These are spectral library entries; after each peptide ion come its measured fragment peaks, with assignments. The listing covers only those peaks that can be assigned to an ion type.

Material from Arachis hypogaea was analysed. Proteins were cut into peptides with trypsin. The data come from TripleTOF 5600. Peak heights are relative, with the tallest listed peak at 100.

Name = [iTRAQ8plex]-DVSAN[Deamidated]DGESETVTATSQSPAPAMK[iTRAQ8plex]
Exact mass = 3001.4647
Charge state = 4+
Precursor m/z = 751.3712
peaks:
317.145 10 (TSQ internal)
389.128 12 (SAN[Deamidated]D internal)
420.243 100 (b1+)
451.320 93 (y1+)
491.316 17 (a2+)
519.305 50 (b2+)
582.368 25 (y2+)
606.345 42 (b3+)
652.361 9 (y10-H2O++)
653.405 23 (y3+)
677.368 60 (b4+)
792.417 10 (b5+)
821.473 12 (y5+)
889.427 9 (b6-H2O+)
907.434 55 (b6+)
918.533 45 (y6+)
964.439 17 (b7+)
1162.523 21 (b9-H2O+)
1220.648 9 (y9+)
1291.553 11 (b10-H2O+)
1309.548 26 (b10+)
1392.586 38 (b11-H2O+)
1410.631 15 (b11+)
$$$$
Reliability: 0.98

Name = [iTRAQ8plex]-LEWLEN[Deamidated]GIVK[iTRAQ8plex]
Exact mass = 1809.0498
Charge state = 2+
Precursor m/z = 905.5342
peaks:
305.213 63 (cleaved tag)
390.303 21 (a1+)
418.293 98 (b1+)
451.312 100 (y1+)
519.339 24 (a2+)
547.329 66 (b2+)
720.492 73 (y4+)
733.410 21 (b3+)
835.516 24 (y5+)
846.513 35 (b4+)
896.518 18 (p-H2O++)
1147.615 23 (b7+)
1260.677 38 (b8+)
1341.760 18 (b9-H2O+)
1392.766 32 (y9+)
$$$$
Reliability: 0.99